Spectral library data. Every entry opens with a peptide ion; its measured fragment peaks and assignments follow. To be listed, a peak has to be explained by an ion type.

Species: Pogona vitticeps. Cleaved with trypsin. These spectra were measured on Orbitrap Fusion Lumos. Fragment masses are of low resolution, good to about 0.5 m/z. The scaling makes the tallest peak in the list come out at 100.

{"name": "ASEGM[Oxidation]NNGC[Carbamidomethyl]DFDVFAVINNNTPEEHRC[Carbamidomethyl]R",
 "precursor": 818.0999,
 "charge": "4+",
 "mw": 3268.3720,
 "mass": [628.31, 707.38, 714.06, 770.61, 820.14, 855.64, 886.54, 920.25, 929.20, 937.33, 966.43, 978.74, 983.52, 1036.25, 1052.33, 1109.68, 1167.28, 1199.44, 1297.37, 1314.41, 1395.51, 1413.57],
 "h": [8, 10, 41, 55, 60, 80, 8, 15, 100, 8, 9, 30, 5, 28, 18, 11, 6, 5, 10, 29, 5, 10],
 "label": ["y4", "b13^2", "y11^2", "y12^2", "y13^2", "y14^2", "y6", "b9-NH3 or y15-H2O^2", "y15^2", "b9", "y7-NH3", "y16^2", "y7", "y17^2 or b19^2", "b10", "y18^2", "y19^2", "b11", "b12-NH3", "b12", "b13-H2O", "b13"]}
Probability: 99%

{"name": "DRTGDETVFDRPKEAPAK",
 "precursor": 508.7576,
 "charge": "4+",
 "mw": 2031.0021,
 "mass": [386.31, 387.15, 420.28, 430.28, 449.17, 506.42, 527.35, 545.41, 579.92, 625.49, 629.39, 674.34, 680.14, 740.46, 744.57, 747.37, 757.36, 775.38, 846.40, 874.43, 943.54],
 "h": [4, 17, 14, 6, 14, 13, 2, 30, 100, 3, 41, 47, 30, 4, 3, 5, 30, 52, 3, 9, 5],
 "label": ["y4", "y10^3", "y11^3", "b4", "y8^2", "y9^2", "b5-H2O", "b5", "y10^2", "y6-H2O", "y11^2", "b6", "y12^2", "y7", "y13^2", "a7", "b7-H2O", "b7", "a8", "b8", "b17^2"]}
Probability: 99%

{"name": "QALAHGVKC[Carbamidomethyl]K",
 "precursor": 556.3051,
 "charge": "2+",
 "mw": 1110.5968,
 "mass": [200.14, 307.26, 435.23, 521.33, 534.42, 547.63, 578.36, 591.41, 677.50, 728.40, 787.46, 799.48, 912.54, 965.55, 983.61],
 "h": [3, 4, 3, 8, 5, 100, 2, 7, 2, 11, 3, 6, 6, 3, 2],
 "label": ["b2", "y2", "y3", "b5", "y4", "prec-H2O^2", "b6", "y5", "b7", "y6", "b8-H2O", "y7", "y8", "b9", "y9"]}
Probability: 99%

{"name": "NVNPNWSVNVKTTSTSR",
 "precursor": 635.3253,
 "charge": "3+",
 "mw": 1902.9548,
 "mass": [186.23, 214.19, 311.18, 328.29, 526.57, 551.39, 590.59, 652.42, 683.39, 740.66, 780.58, 789.21, 837.34, 846.20, 879.55, 911.48, 993.53, 1092.62, 1179.65, 1365.72, 1479.76],
 "h": [28, 17, 3, 6, 18, 5, 11, 15, 10, 18, 23, 100, 10, 52, 7, 3, 18, 9, 22, 11, 4],
 "label": ["a2", "b2", "b3-NH3", "b3", "y14^3", "y5", "y11^2", "y6", "y12^2", "y13^2", "y7 or y14-NH3^2", "y14^2", "y15-H2O^2 or y15-NH3^2", "y15^2", "y8", "b8", "y9", "y10", "y11", "y12", "y13"]}
Probability: 99%

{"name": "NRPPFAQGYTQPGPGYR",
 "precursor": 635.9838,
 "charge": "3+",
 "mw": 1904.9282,
 "mass": [271.29, 323.91, 435.05, 492.39, 516.58, 549.37, 566.68, 612.43, 630.33, 646.44, 666.43, 683.42, 757.39, 774.44, 784.78, 811.47, 818.59, 868.52, 875.47, 1031.52, 1038.53, 1078.57, 1095.57, 1114.56, 1132.58, 1260.60],
 "h": [8, 17, 10, 8, 12, 16, 13, 17, 11, 100, 5, 19, 8, 18, 9, 19, 8, 29, 28, 18, 6, 12, 17, 8, 10, 16],
 "label": ["b2", "y6^2", "b8^2", "y4", "b9^2", "y5", "b10^2", "b5 or y11^2", "prec-H2O^3", "y6", "b6-NH3", "b6", "y7-NH3", "y7", "b15^2", "b7", "y15^2", "b8", "y8", "b9", "y9", "y10-NH3", "y10", "b10-H2O", "b10", "b11"]}
Probability: 99%